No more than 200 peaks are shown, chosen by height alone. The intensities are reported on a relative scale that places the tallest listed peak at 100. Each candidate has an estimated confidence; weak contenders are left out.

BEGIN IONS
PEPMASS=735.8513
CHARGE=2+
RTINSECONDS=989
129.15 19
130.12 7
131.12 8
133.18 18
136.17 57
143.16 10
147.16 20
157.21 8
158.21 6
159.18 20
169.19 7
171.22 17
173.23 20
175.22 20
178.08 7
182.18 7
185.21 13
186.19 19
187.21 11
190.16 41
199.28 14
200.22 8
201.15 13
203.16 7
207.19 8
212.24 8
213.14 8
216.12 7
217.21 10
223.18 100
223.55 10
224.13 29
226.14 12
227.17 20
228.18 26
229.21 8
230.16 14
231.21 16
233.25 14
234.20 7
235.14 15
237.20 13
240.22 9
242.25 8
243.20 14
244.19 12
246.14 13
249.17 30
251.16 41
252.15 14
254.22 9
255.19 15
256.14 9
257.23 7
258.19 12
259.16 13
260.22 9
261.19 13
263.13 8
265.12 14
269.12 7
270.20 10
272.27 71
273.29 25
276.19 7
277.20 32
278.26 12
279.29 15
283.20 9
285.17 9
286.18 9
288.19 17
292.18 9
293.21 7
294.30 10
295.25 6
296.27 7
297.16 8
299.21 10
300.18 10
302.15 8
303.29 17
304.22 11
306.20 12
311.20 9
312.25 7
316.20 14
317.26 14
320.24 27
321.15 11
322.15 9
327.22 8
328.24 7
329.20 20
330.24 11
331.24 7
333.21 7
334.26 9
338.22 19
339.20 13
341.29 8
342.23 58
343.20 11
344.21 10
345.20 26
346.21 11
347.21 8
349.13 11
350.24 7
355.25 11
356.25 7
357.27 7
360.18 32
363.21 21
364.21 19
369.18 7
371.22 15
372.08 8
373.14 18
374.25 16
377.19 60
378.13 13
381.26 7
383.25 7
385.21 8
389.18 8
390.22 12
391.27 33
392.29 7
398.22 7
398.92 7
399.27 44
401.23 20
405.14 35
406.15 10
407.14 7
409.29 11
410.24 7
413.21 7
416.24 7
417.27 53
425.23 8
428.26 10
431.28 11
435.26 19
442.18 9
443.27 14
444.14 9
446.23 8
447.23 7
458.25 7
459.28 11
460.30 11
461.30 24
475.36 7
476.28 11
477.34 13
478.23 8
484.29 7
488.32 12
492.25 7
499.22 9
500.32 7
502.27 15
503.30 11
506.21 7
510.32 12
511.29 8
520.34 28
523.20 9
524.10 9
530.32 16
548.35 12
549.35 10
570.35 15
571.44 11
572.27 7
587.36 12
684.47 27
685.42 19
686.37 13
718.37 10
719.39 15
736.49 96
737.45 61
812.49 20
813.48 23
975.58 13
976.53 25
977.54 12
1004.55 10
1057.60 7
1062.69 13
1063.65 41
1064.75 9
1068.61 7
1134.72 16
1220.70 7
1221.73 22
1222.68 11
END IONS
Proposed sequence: SYSASYQNANIPR 0.99
Molecular formula: C63H95N19O22
Bonds covered: 11 of 12
Protein's organism: Apis mellifera
Specificity: one end was not made by the enzyme
Order taken from the database: S1-Y2
Interpreted peaks: y1 175.22, y2 272.27, y3 385.21, y4 499.22, y5 570.35, y6 684.47, y7 812.49, y8 975.58, y9 1062.69, y11 1220.70, b2 251.16, b3 338.22, b4 409.29, y1-H2O 157.21, y2-H2O 254.22, b2-H2O 233.25, b3-H2O 320.24, b4-H2O 391.27, b10-H2O 1068.61, a2 223.18, a4 381.26, immonium Y 136.17, b4-H2O isotope 392.29

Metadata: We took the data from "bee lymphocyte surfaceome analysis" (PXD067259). organism=Apis mellifera. Sample details: material: hemocytes; extract: cell-surface tryptic shaving peptides. The digest was prepared with trypsin. Fragmentation was carried out by HCD, with Orbitrap Exploris 240 as the instrument. The fragment scans are low resolution (about ±0.5 m/z).